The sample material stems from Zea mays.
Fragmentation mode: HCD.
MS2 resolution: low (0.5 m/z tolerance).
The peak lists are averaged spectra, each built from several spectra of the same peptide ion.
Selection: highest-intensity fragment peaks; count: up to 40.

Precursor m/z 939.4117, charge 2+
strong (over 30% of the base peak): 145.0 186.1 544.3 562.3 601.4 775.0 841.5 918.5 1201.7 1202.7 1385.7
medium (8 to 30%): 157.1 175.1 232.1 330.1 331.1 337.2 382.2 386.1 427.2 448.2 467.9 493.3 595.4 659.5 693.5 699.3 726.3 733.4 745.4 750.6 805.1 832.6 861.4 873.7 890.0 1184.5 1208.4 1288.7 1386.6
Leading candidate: GSGQYPSPGEGQGNW[Oxidation]QGR
Probability correct: 99%
Modifications: oxidation on W15
Formula: C78H112N26O29
Calculated monoisotopic mass: 1876.8089 Da
Cleavages seen: 11 of 17
Marked peaks: 175.1 [y1], 232.1 [y2], 562.3 [y4], 733.4 [y6], 861.4 [y7], 918.5 [y8], 1201.7 [y11], 601.4 [y11²⁺], 1288.7 [y12], 1385.7 [y13], 693.5 [y13²⁺], 775.0 [y14²⁺], 145.0 [b2], 330.1 [b4], 493.3 [b5], 157.1 [y1-H2O], 544.3 [y4-H2O], 1184.5 [b13-H2O or y11-NH3], 1202.7 [y11 isotope], 1386.6 [y13 isotope]